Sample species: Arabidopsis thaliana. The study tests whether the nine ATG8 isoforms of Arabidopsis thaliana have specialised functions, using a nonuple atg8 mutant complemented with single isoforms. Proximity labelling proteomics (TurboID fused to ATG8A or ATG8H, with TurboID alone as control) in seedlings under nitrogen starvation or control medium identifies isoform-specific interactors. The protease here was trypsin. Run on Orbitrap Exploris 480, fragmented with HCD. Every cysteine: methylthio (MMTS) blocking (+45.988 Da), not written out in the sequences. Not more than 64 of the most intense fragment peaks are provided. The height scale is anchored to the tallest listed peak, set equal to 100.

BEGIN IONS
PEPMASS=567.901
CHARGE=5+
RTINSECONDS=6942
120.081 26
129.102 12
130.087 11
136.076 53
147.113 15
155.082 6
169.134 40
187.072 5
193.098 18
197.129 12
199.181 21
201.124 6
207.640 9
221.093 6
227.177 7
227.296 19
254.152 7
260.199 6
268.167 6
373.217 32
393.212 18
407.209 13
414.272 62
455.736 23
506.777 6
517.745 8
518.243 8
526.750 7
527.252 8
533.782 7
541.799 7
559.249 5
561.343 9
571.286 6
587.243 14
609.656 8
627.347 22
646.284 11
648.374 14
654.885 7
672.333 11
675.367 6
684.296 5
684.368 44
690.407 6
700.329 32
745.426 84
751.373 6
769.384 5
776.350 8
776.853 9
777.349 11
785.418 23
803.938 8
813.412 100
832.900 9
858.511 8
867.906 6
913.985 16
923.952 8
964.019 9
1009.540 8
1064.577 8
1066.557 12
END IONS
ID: ILREDGEPVGYNDALISILPSFPGIK plus a sodium ion in place of a proton (+21.982 Da), site not determined (prob. 0.90)
Marked peaks: 147.11: y1+ | 260.20: y2+ | 414.27: y4+ | 207.64: y4++ | 561.34: y5+ | 648.37: y6+ | 745.43: y7+ | 373.22: y7++ | 858.51: y8+ | 913.99: y17++ | 227.18: b2+ | 627.35: b5+ | 684.37: b6+ | 813.41: b7+ | 407.21: b7++ | 455.74: b8++ | 1009.54: b9+ | 1066.56: b10+ | 533.78: b10++ | 672.33: b12++ | 832.90: b15++ | 129.10: y1-H2O+ | 130.09: y1-NH3+ | 923.95: b17-H2O++ | 199.18: a2+ | 785.42: a7+ | 155.08: int. PG | 169.13: int. PV-CO | 187.07: int. GE | 193.10: int. GY-CO | 197.13: int. PV | 201.12: int. IS | 221.09: int. GY | 254.15: int. PVG | 268.17: int. PGI | 120.08: imm F | 136.08: imm Y